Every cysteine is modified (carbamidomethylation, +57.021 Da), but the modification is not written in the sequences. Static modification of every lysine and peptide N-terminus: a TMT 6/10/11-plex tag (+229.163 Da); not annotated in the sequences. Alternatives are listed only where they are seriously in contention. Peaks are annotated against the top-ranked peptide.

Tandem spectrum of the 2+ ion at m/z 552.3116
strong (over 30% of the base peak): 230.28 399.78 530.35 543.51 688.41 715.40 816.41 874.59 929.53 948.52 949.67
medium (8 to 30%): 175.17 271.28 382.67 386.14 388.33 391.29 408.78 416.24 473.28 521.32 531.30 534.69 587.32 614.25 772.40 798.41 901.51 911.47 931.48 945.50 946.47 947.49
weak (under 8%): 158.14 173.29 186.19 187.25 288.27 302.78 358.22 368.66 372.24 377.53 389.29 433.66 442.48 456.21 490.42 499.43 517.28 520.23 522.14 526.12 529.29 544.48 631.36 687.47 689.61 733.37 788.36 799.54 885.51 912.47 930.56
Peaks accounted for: {"175.17": "y1 +R", "288.27": "y2 +L", "389.29": "y3 +T", "517.28": "y4 +Q", "631.36": "y5 +N", "688.41": "y6 +G", "416.24": "b1 +W", "473.28": "b2 +G", "587.32": "b3 +N", "715.40": "b4 +Q", "816.41": "b5 +T", "929.53": "b6 +L", "158.14": "y1-NH3", "271.28": "y2-NH3", "372.24": "y3-NH3", "614.25": "y5-NH3", "798.41": "b5-H2O", "911.47": "b6-H2O", "388.33": "a1", "687.47": "a4", "901.51": "a6", "543.51": "parent-H2O(2+)", "930.56": "b6 13C"}
Peptide: WGNQTLR - 99%
Modified residues: only the fixed ones
Molecular formula: C46[13C]4H79N14[15N]O13
Monoisotopic mass: 1102.6086 Da
Backbone bonds with an ion: 6 of 6
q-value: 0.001
From protein: Ubiquitinconjugating enzyme subfamily protein (PAPYR_6789, A0ABQ8UK41)
Location: 1293-1299
Order not shown by the fragments: none

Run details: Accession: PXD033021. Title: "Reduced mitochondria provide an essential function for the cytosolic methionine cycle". Derived from Paratrimastix pyriformis. Differential centrifugation fractions (9 pellets plus cytosol); SP3 trypsin digestion; TMT10plex labelling; pooled and high-pH reversed-phase fractionated into 8 fractions; nanoLC on 50 cm EASY-Spray column, Orbitrap Fusion SPS-MS3. Sample details: material: cells; tmt channels: differential centrifugation subcellular fractions (LOPIT). enzyme=trypsin. Instrument used: Orbitrap Fusion. Fragmentation used: CID. Low-resolution MS/MS; allow 0.5 m/z on fragment masses.